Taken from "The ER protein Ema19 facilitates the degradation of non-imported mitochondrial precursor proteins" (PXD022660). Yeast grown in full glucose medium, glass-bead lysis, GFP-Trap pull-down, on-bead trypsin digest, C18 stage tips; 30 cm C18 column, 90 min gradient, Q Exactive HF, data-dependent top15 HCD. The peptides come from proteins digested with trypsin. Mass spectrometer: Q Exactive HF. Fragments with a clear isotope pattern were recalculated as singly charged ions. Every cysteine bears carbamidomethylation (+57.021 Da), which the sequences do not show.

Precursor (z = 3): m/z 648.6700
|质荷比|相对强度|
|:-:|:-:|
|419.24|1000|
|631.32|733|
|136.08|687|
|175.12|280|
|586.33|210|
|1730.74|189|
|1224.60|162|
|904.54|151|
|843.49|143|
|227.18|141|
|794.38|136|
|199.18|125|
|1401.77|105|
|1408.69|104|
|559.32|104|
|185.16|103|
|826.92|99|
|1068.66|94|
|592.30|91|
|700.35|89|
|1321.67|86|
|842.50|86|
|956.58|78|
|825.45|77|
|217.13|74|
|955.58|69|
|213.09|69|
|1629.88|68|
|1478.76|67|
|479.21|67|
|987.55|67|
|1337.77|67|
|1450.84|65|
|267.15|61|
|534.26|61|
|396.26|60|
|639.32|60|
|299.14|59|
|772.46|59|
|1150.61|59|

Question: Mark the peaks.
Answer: 136.08 Imm-Y, 175.12 y1, 213.09 PD internal, 396.26 KPVA internal, 419.24 y3, 479.21 b4, 534.26 y4, 592.30 b5, 631.32 y5, 794.38 y6, 987.55 b9, 1150.61 b10, 1224.60 y10

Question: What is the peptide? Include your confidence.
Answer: {"SDIYLKPVAYYPDPFR": 0.99}